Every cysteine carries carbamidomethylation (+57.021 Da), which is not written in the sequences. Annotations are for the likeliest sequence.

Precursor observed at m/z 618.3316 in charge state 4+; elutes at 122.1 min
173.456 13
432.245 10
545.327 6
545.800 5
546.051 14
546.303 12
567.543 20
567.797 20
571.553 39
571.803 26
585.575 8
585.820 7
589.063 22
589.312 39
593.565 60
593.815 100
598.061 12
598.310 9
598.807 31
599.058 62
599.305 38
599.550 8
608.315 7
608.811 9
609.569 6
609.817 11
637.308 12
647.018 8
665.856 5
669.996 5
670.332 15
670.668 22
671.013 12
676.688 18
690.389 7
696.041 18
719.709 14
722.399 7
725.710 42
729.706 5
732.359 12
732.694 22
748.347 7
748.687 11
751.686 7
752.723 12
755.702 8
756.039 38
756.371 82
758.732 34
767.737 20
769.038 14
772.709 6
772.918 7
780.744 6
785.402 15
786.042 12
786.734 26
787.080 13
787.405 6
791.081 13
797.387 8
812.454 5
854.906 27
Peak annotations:
* 665.856 = y12++
* 722.399 = y13++
* 772.918 = y14++
* 676.688 = y19+++
* 725.710 = y20+++
* 758.732 = y21+++
* 791.081 = y22+++
* 593.565 = y22++++
* 593.815 = y22++++ isotope
Candidates:
1. VPVFGTSTHTLDISQLGDLGTRR (confidence 0.90)
Monoisotopic mass: 2469.2976 Da
Precursor mass error: -0.1 ppm
Matched intensity: 24%
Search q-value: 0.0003
Measured neutral mass: 2469.297 Da
Order not fixed by the main ion series: G5-H9, D12-R23

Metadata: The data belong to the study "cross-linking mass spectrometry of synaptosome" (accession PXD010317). The sample was sourced from Mus musculus. Conditions of this sample: run type: fraction series; strain: C57BL/6; material: hippocampus; extract: synaptosome fraction; treatment: DSSO cross-linking; fraction: SCX fraction 17. The proteins underwent trypsin digestion. MS/MS on LTQ Orbitrap Elite, fragmentation by CID.